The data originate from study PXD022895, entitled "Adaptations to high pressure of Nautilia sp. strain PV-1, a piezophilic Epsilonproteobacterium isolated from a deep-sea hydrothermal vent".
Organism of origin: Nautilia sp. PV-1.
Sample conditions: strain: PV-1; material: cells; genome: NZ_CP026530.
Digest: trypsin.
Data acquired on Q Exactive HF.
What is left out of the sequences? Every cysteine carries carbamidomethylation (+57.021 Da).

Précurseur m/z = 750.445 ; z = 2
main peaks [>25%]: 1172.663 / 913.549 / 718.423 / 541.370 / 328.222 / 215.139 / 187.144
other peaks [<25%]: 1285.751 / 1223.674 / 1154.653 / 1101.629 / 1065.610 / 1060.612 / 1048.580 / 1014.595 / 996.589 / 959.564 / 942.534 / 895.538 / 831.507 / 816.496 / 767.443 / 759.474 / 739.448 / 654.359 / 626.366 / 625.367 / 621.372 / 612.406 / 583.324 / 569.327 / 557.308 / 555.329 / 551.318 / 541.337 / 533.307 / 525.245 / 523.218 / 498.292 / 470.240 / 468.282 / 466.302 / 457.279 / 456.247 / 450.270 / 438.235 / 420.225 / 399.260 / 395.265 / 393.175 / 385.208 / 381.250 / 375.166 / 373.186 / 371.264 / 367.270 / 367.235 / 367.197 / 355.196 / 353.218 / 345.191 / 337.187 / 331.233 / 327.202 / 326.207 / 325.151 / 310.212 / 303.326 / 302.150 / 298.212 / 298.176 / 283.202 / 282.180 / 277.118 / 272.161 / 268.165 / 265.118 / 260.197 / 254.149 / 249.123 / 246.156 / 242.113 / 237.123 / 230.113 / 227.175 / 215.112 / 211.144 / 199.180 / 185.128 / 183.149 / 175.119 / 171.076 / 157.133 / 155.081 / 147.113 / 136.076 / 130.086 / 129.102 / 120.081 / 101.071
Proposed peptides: {"TLIASTPGFAPIALK": 0.99}
Mods: none
Monoisotopic mass: 1498.8759 Da
Explained intensity: 66%
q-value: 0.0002
Precursor neutral mass: 1498.875 Da
Order not shown by the fragments: T1-L2, P11-I12
Annotation:
mz,ion
120.08,Imm-F
129.10,y_1-18
130.09,y_1-17
147.11,y_1
155.08,internal PG
157.13,internal IA-28
183.15,internal PI-28
185.13,internal IA
187.14,a_2
199.18,internal LI-28
211.14,internal PI
215.14,b_2
227.18,internal LI
254.15,internal IAS-18
260.20,y_2
272.16,internal IAS
282.18,internal API
298.21,internal LIA
302.15,internal PGF
310.21,b_3-18
328.22,b_3
331.23,y_3
353.22,internal APIA
371.26,a_4
373.19,internal PGFA
381.25,b_4-18
395.27,internal PIAL
399.26,b_4
457.28,y_9^2
468.28,b_5-18
470.24,internal PGFAP
541.37,y_5
551.32,y_11^2
569.33,b_6-18
583.32,internal PGFAPI
612.41,y_6
759.47,y_7
816.50,y_8
913.55,y_9
996.59,y_10-18
1014.60,y_10
1101.63,y_11
1154.65,y_12-18
1172.66,y_12
1285.75,y_13
Probably mixed in: FEYTQLPYLVAR, charge 2, m/z 750.40; its peaks: y_1 175.12, y_2 246.16, b_2 277.12, y_5 621.37, y_6 718.42, y_7 831.51, y_8 959.56, y_9 1060.61, y_10 1223.67